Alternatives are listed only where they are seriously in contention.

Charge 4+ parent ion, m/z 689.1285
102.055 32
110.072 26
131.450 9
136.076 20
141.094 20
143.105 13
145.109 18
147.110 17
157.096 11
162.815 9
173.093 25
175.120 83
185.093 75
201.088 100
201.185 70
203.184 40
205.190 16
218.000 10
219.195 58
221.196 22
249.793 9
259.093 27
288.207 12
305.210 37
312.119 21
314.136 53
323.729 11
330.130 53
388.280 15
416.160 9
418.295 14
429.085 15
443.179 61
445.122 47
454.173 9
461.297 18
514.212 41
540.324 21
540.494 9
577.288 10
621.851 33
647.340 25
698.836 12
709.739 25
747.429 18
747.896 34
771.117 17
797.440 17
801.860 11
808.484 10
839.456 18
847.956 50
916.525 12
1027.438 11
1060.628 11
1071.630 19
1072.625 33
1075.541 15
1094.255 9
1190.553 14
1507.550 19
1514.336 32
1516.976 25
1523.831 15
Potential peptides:
- [Acetyl]-AAEEALK[iTRAQ8plex]TVDHYK[iTRAQ8plex]TEIER, confident, 99%
Modified residues: acetylation on the N-terminus, an iTRAQ 8-plex tag on K7 and an iTRAQ 8-plex tag on K13
Precursor error: -0.3 ppm
Explained intensity: 47%
Backbone bonds with an ion: 12 of 17
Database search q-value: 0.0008
Stretches of unproven order: A1-A2, D10-H11, T14-E17
Matched peaks:
102.055 32 Imm-E
110.072 26 Imm-H
131.450 9 none
136.076 20 Imm-Y
141.094 20 none
143.105 13 none
145.109 18 none
147.110 17 none
157.096 11 a2
162.815 9 none
173.093 25 none
175.120 83 y1
185.093 75 b2
201.088 100 none
201.185 70 none
203.184 40 none
205.190 16 none
218.000 10 none
219.195 58 none
221.196 22 none
249.793 9 none
259.093 27 none
288.207 12 none
305.210 37 intact tag
312.119 21 internal AEE-H2O
314.136 53 b3
323.729 11 none
330.130 53 internal AEE
388.280 15 none
416.160 9 internal DHY
418.295 14 none
429.085 15 none
443.179 61 b4
445.122 47 none
454.173 9 none
461.297 18 none
514.212 41 b5
540.324 21 y6++
540.494 9 none
577.288 10 none
621.851 33 y7++
647.340 25 y5
698.836 12 none
709.739 25 y12+++
747.429 18 y13+++
747.896 34 y9++
771.117 17 y14+++
797.440 17 y10++
801.860 11 none
808.484 10 none
839.456 18 y11-NH3++
847.956 50 y11++
916.525 12 none
1027.438 11 none
1060.628 11 none
1071.630 19 none
1072.625 33 none
1075.541 15 none
1094.255 9 none
1190.553 14 none
1507.550 19 none
1514.336 32 none
1516.976 25 none
1523.831 15 none

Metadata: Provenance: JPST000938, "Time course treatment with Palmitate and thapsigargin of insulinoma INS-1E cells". Taxonomy: Rattus rattus. The sample: material: INS-1E insulinoma cells; strain: INS-1E. Enzymatic digestion was performed using trypsin. Setup: LTQ Orbitrap Velos, HCD.